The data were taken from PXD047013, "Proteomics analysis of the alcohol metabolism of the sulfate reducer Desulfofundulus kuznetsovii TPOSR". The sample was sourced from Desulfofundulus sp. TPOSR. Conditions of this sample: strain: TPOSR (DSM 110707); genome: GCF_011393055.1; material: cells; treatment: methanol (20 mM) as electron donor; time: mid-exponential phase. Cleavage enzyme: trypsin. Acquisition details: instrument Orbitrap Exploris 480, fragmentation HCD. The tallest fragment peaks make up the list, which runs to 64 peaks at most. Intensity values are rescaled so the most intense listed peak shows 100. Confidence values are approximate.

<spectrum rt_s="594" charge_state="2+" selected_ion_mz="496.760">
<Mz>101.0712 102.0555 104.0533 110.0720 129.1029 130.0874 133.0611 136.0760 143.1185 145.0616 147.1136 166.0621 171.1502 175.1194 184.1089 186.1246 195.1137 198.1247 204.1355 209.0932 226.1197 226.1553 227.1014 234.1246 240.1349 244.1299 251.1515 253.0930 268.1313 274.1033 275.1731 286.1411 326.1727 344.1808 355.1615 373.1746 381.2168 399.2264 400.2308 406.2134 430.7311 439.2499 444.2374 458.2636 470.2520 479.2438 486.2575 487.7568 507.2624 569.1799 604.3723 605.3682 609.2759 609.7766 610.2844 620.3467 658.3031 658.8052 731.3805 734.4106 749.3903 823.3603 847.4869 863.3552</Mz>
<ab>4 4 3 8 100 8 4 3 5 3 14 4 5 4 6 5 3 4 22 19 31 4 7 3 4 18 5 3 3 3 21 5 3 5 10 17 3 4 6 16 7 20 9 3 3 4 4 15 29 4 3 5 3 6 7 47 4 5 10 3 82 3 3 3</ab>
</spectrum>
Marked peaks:
  147.1136 y1 +K
  204.1355 y2 +G
  275.1731 y3 +A
  406.2134 y4 +M
  507.2624 y5 +T
  620.3467 y6 +L
  749.3903 y7 +E
  439.2499 y8++ +K
  244.1299 b2 +DK
  373.1746 b3 +E
  486.2575 b4 +L
  129.1029 y1-H2O
  130.0874 y1-NH3
  186.1246 y2-H2O
  731.3805 y7-H2O
  430.7311 y8-NH3++
  226.1197 b2-H2O
  227.1014 b2-NH3
  355.1615 b3-H2O
  458.2636 a4
  487.7568 precursor-H2O++
  326.1727 ELT-H2O internal
  344.1808 ELT internal
  102.0555 imm(E)
  104.0533 imm(M)
Match: DKELTMAGK (0.99)
Monoisotopic mass: 991.5008 Da
Intensity explained: 74%
Bonds covered: 8 of 8
Protein: Uncharacterized protein, MTH1187 family (SAMN02745219_00095, A0A1M6ACI9)
Residues: 83-91
Measured neutral mass: 991.505 Da
Residues whose order the peaks leave open: none